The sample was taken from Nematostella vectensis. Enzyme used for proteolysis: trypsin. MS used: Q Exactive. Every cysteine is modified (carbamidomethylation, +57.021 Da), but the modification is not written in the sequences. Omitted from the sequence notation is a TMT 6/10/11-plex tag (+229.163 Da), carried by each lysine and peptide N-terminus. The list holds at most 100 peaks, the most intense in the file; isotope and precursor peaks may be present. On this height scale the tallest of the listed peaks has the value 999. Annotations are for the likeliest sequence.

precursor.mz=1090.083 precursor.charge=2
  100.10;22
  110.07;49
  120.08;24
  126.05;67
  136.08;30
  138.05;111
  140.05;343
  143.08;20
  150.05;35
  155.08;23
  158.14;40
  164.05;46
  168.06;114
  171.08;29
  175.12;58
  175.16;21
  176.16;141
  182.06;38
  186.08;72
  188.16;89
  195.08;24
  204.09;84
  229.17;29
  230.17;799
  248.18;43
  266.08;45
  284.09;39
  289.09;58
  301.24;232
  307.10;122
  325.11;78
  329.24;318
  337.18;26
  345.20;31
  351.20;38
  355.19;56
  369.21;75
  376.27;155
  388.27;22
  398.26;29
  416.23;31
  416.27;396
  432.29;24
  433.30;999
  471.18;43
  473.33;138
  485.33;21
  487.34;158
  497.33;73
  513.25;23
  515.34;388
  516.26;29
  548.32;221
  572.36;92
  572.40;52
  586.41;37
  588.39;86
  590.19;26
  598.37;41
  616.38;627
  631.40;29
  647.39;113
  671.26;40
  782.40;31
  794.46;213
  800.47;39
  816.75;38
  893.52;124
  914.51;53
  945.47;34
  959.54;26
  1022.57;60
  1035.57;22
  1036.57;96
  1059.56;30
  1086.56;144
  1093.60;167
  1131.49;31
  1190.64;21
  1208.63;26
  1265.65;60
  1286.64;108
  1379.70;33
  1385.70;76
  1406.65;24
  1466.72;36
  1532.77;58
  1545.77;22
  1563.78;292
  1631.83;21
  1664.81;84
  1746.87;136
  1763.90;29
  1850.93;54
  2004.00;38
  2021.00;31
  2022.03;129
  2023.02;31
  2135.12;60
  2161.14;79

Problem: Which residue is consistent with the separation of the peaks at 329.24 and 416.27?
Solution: Subtraction gives 87.03, which matches the residue mass of serine (S) (87.03).

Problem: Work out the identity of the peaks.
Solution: 376.27 y1+ +K, 433.30 y2+ +G, 548.32 y3+ +D, 647.39 y4+ +V, 794.46 y5+ +F, 893.52 y6+ +V, 1022.57 y7+ +E, 1093.60 y8+ +A, 1208.63 y9+ +D, 1265.65 y10+ +G, 1379.70 y11+ +N, 1466.72 y12+ +S, 1563.78 y13+ +P, 782.40 y13++, 1664.81 y14+ +T, 1763.90 y15+ +V, 1850.93 y16+ +S, 329.24 b1+ +V, 416.27 b2+ +S, 515.34 b3+ +V, 616.38 b4+ +T, 800.47 b6+ +PS, 914.51 b7+ +N, 1086.56 b9+ +GD, 1286.64 b11+ +AE, 1385.70 b12+ +V, 1532.77 b13+ +F, 1631.83 b14+ +V, 1746.87 b15+ +D, 1545.77 y13-H2O+, 398.26 b2-H2O+, 497.33 b3-H2O+, 598.37 b4-H2O+, 301.24 a1+, 388.27 a2+, 487.34 a3+, 588.39 a4+, 471.18 internal-PSNGD, 120.08 imm. F, 230.17 whole tag

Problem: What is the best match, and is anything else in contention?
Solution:
* VSVTPSNGDAEVFVDGK (0.99)

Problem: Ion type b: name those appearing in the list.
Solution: b1, b2, b3, b4, b6, b7, b9, b11, b12, b13, b14 and b15.

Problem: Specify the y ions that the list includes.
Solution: y1, y2, y3, y4, y5, y6, y7, y8, y9, y10, y11, y12, y13, y14, y15 and y16.

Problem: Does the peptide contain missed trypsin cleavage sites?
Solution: None present.